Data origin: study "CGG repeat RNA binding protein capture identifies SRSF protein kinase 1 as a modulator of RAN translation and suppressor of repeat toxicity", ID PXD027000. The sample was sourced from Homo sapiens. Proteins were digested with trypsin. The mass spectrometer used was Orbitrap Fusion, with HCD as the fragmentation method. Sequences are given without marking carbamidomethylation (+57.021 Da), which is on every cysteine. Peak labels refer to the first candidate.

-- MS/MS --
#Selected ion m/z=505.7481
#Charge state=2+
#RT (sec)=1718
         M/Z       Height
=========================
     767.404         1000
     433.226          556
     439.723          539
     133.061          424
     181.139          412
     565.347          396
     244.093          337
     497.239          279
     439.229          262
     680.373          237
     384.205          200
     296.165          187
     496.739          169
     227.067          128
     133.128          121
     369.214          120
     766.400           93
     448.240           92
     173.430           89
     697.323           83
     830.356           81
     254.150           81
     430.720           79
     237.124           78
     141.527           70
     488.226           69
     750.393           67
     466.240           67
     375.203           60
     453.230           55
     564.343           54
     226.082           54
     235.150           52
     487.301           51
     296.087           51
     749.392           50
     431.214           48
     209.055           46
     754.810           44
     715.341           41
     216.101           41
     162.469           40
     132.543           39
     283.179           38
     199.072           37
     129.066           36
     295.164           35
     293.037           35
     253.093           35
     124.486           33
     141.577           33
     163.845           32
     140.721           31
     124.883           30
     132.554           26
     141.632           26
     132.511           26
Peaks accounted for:
- y1, 181.139
- a2, 216.101
- b2-H2O, 226.082
- b2-NH3, 227.067
- b2, 244.093
- int HD, 253.093
- y4 2+, 283.179
- y2, 296.165
- y6-H2O 2+, 375.203
- y6 2+, 384.205
- y3, 433.226
- y7-H2O 2+, 439.229
- y7-NH3 2+, 439.723
- y7 2+, 448.240
- parent-H2O 2+, 496.739
- parent-NH3 2+, 497.239
- y4, 565.347
- y5, 680.373
- b6-H2O, 697.323
- b6, 715.341
- y6-H2O, 749.392
- y6, 767.404
- b7, 830.356
Proposed sequence: DQSDK[Label:2H(4)]HDR[Label:13C(6)] - 0.99
Modified residues: a SILAC label on K5 and a heavy SILAC label on R8; Elemental formula: C32[13C]6H57[2H]4N15O17; Monoisotopic mass: 1009.4822 Da; Backbone bonds with an ion: 7 of 7; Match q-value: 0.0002; From protein: Pre-mRNA-splicing factor 38B (PRPF38B, Q5VTL8); Position in protein: 517-524; Organism: Homo sapiens; Precursor neutral mass: 1009.482 Da